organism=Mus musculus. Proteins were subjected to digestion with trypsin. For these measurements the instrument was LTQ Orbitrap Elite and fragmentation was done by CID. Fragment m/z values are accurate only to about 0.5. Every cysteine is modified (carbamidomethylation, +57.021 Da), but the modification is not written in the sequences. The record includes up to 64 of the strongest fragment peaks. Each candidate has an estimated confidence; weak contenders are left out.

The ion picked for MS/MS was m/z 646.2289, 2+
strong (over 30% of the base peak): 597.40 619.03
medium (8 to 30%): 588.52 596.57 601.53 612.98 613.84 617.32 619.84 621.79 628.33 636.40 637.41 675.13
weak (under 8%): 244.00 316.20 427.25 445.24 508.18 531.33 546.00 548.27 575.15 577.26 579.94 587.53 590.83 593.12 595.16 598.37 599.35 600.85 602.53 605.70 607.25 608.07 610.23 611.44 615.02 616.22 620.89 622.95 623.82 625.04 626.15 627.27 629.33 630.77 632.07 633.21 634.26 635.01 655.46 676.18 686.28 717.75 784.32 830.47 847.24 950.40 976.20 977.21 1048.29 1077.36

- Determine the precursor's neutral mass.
  The value is 1290.443 Da, the product of (m/z − 1.00728) and 2.

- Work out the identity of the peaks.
  y2 +PQ	244.00
y4 +PS(+79.97)	508.18
y5 +S(+79.97)	675.13
y7 +GD	847.24
y8 +E	976.20
b3 +TLT	316.20
b4 +E	445.24
b6 +GD	617.32
y5-H3PO4	577.26
b7-H3PO4	686.28
b9-H3PO4	950.40
precursor-H3PO4++	597.40
precursor-H2O++	637.41
y5 M+1	676.18
y8 M+1	977.21

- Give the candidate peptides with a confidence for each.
  TLTEGDS(+79.97)PS(+79.97)PQ
Posterior probability: 99%
Also possible: none in contention

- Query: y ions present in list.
  y2, y4, y5, y7 and y8.

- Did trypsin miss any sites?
  Zero missed sites.